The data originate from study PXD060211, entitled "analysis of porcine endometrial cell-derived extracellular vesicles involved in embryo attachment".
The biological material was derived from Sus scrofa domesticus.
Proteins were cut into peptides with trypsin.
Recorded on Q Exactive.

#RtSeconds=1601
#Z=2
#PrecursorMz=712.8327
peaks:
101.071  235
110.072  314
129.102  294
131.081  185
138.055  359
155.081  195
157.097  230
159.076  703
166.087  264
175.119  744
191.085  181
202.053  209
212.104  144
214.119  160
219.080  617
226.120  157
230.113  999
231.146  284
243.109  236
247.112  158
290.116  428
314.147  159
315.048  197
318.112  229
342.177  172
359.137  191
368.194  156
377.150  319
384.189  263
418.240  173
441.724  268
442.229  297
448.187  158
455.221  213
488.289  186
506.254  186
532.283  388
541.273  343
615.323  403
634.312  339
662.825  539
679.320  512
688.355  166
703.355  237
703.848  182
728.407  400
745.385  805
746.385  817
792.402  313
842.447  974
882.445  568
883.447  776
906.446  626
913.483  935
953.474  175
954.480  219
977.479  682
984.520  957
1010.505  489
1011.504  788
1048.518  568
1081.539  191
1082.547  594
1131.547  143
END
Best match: SAAM[Oxidation]AANLM[Oxidation]NSGVR, probability 0.99
Elemental formula: C55H97N19O21S2 | Precursor mass error: -2.8 ppm | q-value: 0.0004 | Neutral mass: 1423.651 Da
Matched peaks: 131.081 a2, 159.076 b2, 175.119 y1, 212.104 b3-H2O, 230.113 b3, 290.116 internal AAM[Oxidation], 359.137 b4-H2O, 377.150 b4, 384.189 b5-CH4SO, 418.240 y4, 448.187 b5, 532.283 y5, 615.323 y6-CH4SO, 679.320 y6, 728.407 y7-CH4SO, 792.402 y7, 842.447 y8-CH4SO, 906.446 y8, 913.483 y9-CH4SO, 977.479 y9, 984.520 y10-CH4SO, 1048.518 y10
Likely co-fragmented peptide: VGGQAGAHGAEALER [z=2] - 157.097 b2, 214.119 b3, 342.177 b4, 541.273 b7, 745.385 y7, 882.445 y8, 953.474 y9, 1010.505 y10, 1081.539 y11